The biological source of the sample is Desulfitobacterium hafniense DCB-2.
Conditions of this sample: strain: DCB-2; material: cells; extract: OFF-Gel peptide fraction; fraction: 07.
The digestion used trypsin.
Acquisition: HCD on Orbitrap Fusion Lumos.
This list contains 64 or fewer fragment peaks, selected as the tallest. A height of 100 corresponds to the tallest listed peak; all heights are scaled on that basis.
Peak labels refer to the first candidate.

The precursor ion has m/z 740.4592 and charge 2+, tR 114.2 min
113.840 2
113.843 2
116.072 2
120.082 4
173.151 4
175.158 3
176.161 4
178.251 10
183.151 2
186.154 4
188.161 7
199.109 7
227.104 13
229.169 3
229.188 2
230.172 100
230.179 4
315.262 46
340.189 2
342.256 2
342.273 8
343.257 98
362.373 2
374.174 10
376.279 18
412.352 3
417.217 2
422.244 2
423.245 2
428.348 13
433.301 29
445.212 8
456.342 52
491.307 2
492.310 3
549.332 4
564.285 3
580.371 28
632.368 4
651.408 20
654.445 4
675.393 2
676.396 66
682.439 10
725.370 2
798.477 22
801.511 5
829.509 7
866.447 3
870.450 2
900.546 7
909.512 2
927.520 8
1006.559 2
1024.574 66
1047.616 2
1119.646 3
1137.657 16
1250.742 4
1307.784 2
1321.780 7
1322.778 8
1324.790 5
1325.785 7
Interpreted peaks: 120.08 -> imm F, 199.11 -> internal PE-CO, 227.10 -> internal PE, 230.17 -> cleaved tag, 315.26 -> a1, 340.19 -> internal LPE, 343.26 -> b1, 374.17 -> internal PEF, 376.28 -> y1, 428.35 -> a2, 433.30 -> y2, 445.21 -> internal PEFA, 456.34 -> b2, 580.37 -> y3, 651.41 -> y4, 654.45 -> a4, 682.44 -> b4, 798.48 -> y5, 801.51 -> a5, 829.51 -> b5, 900.55 -> b6, 909.51 -> y6-H2O, 927.52 -> y6, 1006.56 -> y7-H2O, 1024.57 -> y7, 1047.62 -> b7, 1119.65 -> y8-H2O, 1137.66 -> y8
First choice: (tmt)-LLPEFAFGK(tmt) (firm, 99%)
Chemical formula: C67[13C]8H116N12[15N]2O16
Theoretical neutral mass: 1478.8903 Da
Error: +9.2 ppm
From protein: Prokaryotic membrane lipoprotein lipid attachment site profile (Dhaf_3190, B8G1F8)
Location: 95-103
Taxon: Desulfitobacterium hafniense
Precursor neutral mass: 1478.904 Da